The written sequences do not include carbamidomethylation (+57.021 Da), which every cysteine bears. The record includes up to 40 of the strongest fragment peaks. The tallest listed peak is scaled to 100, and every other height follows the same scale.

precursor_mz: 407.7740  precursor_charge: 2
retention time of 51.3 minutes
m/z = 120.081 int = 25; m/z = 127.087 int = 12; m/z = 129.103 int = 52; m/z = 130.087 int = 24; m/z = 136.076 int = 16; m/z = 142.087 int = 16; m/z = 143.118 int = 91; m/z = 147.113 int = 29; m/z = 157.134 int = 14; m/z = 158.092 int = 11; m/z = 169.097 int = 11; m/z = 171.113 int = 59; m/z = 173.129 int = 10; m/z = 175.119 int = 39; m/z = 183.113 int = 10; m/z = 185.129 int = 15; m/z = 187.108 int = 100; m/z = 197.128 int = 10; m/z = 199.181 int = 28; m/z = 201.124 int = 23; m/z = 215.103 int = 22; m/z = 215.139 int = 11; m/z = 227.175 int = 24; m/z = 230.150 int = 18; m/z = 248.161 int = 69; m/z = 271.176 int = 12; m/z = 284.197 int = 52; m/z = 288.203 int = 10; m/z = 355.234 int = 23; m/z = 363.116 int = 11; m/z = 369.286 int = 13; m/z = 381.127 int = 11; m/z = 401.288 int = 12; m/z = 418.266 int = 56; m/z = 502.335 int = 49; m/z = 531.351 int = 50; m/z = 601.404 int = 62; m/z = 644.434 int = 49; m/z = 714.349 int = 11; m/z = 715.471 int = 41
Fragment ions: y1 at 147.113; y2 at 248.161; y4 at 418.266; y5 at 531.351; y6 at 644.434; y7 at 715.471; b2 at 171.113; b3 at 284.197; y1-18 at 129.103; y1-17 at 130.087; y2-18 at 230.150; y4-17^2 at 201.124; a2 at 143.118; internal-AL-28 at 157.134; internal-AL at 185.129; internal-IT-18 at 197.128; internal-LL-28 at 199.181; internal-IT at 215.139; internal-LL at 227.175; internal-ALLG at 355.234
Possible identities:
- VALLGITK (confidence 0.99)
Molecular formula: C38H71N9O10 | Precursor mass error: +1.3 ppm | Intensity explained: 62% | Cleavages seen: 6 of 7 | Neutral mass: 813.533 Da

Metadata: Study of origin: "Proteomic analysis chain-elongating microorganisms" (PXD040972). Sample conditions: organism: Clostridium kluyveri-dominated enrichment culture; material: cell pellet; medium: mineral medium. enzyme=trypsin. Data were collected with HCD fragmentation on Q Exactive.